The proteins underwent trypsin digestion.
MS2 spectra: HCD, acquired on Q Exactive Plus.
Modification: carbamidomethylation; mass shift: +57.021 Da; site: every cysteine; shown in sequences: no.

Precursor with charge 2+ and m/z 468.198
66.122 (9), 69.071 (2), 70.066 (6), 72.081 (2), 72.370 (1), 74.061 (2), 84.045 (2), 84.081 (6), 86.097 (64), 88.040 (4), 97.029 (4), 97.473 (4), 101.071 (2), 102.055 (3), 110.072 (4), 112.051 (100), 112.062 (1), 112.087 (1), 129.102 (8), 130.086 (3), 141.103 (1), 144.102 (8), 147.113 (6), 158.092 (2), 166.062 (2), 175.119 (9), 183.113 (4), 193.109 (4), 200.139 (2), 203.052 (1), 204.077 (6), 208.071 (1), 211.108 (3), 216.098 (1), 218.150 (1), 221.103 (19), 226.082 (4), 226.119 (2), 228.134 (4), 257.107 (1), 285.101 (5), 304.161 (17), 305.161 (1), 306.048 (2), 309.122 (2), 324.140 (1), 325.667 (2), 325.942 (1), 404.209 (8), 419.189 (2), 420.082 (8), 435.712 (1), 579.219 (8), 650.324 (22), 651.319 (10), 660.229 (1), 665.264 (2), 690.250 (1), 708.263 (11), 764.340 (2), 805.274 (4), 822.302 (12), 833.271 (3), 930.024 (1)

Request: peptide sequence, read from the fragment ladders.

The precursor sits at m/z 468.198 with charge 2+, so the neutral mass is 934.381 Da.

From a start of water plus a proton (19.018), the y ions read from the C-terminal end:
y1 175.119: +156.101 = R
y2 304.161: +129.042 = E
y3 419.189: +115.028 = D
y4 579.219: +160.030 = C(+57.02)
y5 708.263: +129.044 = E
y6 822.302: +114.039 = N
From the final y ion to the full peptide (MH+): 113.09 = L/I

With a calculated mass of 934.381 Da, INECDER is the matched peptide. The mass differences alone cannot distinguish L from I.

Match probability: 99%
Peak identities: 84.045 (immonium E-H2O); 86.097 (immonium L/I); 88.040 (immonium D); 102.055 (immonium E); 112.087 (immonium R-NH3); 158.092 (y1-NH3); 175.119 (y1); 200.139 (a2); 211.108 (b2-NH3); 228.134 (b2); 304.161 (y2); 419.189 (y3); 579.219 (y4); 690.250 (y5-H2O); 708.263 (y5); 805.274 (y6-NH3); 822.302 (y6)